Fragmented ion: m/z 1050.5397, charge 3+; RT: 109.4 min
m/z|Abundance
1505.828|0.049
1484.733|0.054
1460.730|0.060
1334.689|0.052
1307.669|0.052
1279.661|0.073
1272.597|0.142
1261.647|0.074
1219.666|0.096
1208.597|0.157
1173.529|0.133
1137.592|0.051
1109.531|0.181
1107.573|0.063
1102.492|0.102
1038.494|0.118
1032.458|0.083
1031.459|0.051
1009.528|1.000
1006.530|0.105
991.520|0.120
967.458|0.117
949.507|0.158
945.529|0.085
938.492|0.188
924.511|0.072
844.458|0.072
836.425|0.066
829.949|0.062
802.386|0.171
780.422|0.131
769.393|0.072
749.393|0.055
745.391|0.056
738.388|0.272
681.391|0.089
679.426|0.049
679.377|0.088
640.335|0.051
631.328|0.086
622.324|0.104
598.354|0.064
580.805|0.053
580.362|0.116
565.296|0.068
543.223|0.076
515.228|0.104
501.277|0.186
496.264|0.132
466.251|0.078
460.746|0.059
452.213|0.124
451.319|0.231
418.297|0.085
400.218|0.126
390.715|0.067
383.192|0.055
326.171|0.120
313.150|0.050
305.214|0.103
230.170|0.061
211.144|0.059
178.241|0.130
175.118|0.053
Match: (tmtpro)-VANC(cam)SLGTATIISENLNNEVM(ox)M(ox)K(tmtpro)
Confidence: very strong
Elemental formula: C119[13C]14H227N31[15N]4O45S3; Monoisotopic mass: 3148.6064 Da; Share of listed intensity explained: 19%; Cleavages seen: 11 of 22; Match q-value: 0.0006; Observed mass: 3148.597 Da; Stretches of unproven order: V1-C4, A9-T10, S13-E19
Fragment ions:
- 305.214: cleaved tag
- 451.319: y1
- 598.354: y2
- 681.391: y3-CH4SO
- 745.391: y3
- 749.393: b4
- 836.425: b5
- 844.458: y4
- 949.507: b6
- 1006.530: b7
- 1107.573: b8
- 1137.592: y7-CH4SO
- 1261.647: b10-H2O
- 1279.661: b10
- 1505.828: b12
Likely also present: (tmtpro)-NM(ox)ITGTAPLDGC(cam)ILVVAANDGPM(ox)PQTR, charge 3, m/z 1050.20; its peaks: y1 175.118, y4 501.277, b3 679.377, b4 780.422, y7 802.386, b6 938.492, b7 1009.528, y9 1031.459, y10 1102.492, y11 1173.529, b9 1219.666, y12 1272.597, b10 1334.689

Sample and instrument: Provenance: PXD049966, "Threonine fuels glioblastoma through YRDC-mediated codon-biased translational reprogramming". The sample under study is from Homo sapiens. Recorded for this sample: strain: GSC456; material: glioblastoma stem cells; health: glioblastoma; fraction: 04. Digestion protease: trypsin. MS instrument: Orbitrap Fusion Lumos | fragmentation: HCD.